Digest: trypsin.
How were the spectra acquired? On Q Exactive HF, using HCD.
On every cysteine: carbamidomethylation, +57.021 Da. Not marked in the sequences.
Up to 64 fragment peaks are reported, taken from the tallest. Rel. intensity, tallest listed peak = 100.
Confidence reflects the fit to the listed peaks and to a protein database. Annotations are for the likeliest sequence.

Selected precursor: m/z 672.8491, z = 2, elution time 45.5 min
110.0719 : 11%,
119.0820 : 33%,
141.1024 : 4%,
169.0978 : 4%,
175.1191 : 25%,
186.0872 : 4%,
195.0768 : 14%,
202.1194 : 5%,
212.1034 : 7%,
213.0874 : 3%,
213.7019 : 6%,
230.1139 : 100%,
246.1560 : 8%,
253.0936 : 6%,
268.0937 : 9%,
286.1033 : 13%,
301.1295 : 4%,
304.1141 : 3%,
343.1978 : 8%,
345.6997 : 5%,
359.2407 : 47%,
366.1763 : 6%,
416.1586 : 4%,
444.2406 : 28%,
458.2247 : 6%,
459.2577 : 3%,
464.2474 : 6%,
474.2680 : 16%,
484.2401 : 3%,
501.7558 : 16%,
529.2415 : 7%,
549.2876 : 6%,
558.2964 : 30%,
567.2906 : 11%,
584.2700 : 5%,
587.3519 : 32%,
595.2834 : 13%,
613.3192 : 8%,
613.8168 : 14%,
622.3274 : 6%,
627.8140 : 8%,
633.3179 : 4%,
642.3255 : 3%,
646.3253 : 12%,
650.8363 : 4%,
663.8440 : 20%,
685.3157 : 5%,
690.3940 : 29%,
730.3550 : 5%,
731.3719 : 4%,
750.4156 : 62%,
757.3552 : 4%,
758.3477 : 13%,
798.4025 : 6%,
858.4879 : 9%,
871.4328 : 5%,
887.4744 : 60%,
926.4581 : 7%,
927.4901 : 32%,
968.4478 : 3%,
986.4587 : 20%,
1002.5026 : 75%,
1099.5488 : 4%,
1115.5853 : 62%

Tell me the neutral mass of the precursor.
It is 1343.684 Da, since (m/z − 1.00728) × 2 gives that value.

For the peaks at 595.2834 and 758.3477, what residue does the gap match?
The peaks are 163.0643 apart, matching tyrosine (Y) with residue mass 163.0633.

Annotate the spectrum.
175.12: y1 +R | 246.16: y2 +A | 359.24: y3 +I | 474.27: y4 +D | 587.35: y5 +I | 750.42: y6 +Y | 887.47: y7 +H | 444.24: y7++ | 1002.50: y8 +D | 501.76: y8++ | 1115.59: y9 +I | 558.30: y9++ | 622.33: y10++ +Q | 230.11: b2 +TQ | 343.20: b3 +I | 458.22: b4 +D | 595.28: b5 +H | 758.35: b6 +Y | 871.43: b7 +I | 986.46: b8 +D | 1099.55: b9 +I | 549.29: y9-H2O++ | 613.32: y10-H2O++ | 613.82: y10-NH3++ | 212.10: b2-H2O | 213.09: b2-NH3 | 968.45: b8-H2O | 202.12: a2 | 567.29: a5 | 730.36: a6 | 663.84: prec-H2O++ | 253.09: int(DH) | 301.13: int(HY) | 366.18: int(IDH) | 416.16: int(DHY) | 529.24: int(IDHY) | 110.07: Imm-H

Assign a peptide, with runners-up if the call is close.
TQIDHYIDIAR
Assignment confidence: secure, 99%

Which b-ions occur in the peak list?
b2, b3, b4, b5, b6, b7, b8 and b9.

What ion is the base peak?
Ion b2 is the peak at m/z 230.1139: the first 2 residues (TQ), charge 1+.

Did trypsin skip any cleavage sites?
It has none.